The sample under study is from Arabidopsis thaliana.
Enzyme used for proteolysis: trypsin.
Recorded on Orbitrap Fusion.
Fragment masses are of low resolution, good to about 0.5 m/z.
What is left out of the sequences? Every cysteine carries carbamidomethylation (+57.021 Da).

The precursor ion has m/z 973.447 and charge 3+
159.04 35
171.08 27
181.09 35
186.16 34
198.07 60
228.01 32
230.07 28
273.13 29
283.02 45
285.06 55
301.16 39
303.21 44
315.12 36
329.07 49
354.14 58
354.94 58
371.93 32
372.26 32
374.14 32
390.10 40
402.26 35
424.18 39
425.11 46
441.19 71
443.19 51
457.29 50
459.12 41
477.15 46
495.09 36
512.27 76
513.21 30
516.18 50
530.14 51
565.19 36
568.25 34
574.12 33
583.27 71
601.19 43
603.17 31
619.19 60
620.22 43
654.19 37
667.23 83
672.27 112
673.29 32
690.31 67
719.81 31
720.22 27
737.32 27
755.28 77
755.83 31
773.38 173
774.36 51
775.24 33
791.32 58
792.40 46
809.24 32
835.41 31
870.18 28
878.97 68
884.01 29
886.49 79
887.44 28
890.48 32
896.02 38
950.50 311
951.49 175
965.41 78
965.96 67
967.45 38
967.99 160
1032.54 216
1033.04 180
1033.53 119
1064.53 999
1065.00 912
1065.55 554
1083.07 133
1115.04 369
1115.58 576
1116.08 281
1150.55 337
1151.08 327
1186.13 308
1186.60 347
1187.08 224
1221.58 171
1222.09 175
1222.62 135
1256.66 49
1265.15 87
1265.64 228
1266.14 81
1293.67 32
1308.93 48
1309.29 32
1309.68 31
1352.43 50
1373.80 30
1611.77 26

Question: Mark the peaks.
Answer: 667.23 = y6, 950.50 = y9 +PSV, 1293.67 = y13, 1611.77 = y17, 965.41 = y21++, 1064.53 = y23++ +PT, 1115.04 = y24++ +T, 1150.55 = y25++ +A, 1186.13 = y26++ +A, 1221.58 = y27++ +A, 1265.15 = y28++ +S, 303.21 = b4, 390.10 = b5 +S, 477.15 = b6 +S, 619.19 = b8 +AA, 690.31 = b9 +A, 791.32 = b10 +T, 198.07 = b3-H2O, 672.27 = b9-H2O, 773.38 = b10-H2O, 673.29 = b9-H2O isotope, 774.36 = b10-H2O isotope, 951.49 = y9 isotope

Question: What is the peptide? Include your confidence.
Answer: GSASSSAAATPTSSSGSSGSASGKPSVSSQM(ox)AK
Estimated confidence: firm, 99%

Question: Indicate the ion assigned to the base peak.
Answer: It is y23++ at m/z 1064.53: the last 23 residues (PTSSSGSSGSASGKPSVSSQMAK), charge 2+.

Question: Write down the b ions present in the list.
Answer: b4, b5, b6, b8, b9 and b10.